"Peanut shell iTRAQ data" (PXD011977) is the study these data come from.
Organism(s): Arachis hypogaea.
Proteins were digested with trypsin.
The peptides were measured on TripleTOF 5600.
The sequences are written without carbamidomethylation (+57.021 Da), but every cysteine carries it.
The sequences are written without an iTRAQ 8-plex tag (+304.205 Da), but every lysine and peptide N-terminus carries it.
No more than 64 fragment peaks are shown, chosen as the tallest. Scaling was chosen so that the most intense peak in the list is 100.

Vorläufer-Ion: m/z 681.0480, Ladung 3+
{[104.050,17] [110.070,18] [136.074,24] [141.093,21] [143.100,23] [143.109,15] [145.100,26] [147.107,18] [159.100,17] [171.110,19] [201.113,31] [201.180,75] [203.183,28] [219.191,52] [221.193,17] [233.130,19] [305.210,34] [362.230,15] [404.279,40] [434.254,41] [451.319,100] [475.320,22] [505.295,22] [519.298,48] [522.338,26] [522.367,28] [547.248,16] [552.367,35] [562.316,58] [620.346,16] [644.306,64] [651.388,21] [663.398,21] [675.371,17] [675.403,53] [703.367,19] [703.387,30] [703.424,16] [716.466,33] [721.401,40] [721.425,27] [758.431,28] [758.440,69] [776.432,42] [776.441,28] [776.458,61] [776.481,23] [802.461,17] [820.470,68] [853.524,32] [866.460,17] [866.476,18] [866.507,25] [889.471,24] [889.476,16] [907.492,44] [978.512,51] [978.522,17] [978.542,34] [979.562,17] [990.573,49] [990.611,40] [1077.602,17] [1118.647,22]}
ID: VDTTVLGLSAEEAK (0.99)
Mass error: -16.8 ppm; Intensity explained: 24%; Order not shown by the fragments: L6-G7, L8-E11, E12-A13
Matched peaks: 451.32 = y1, 651.39 = y3, 404.28 = b1, 519.30 = b2, 620.35 = b3, 721.40 = b4, 820.47 = b5, 990.57 = b7, 703.39 = b4-H2O, 802.46 = b5-H2O, 675.37 = p-NH3+++, 305.21 = tag ion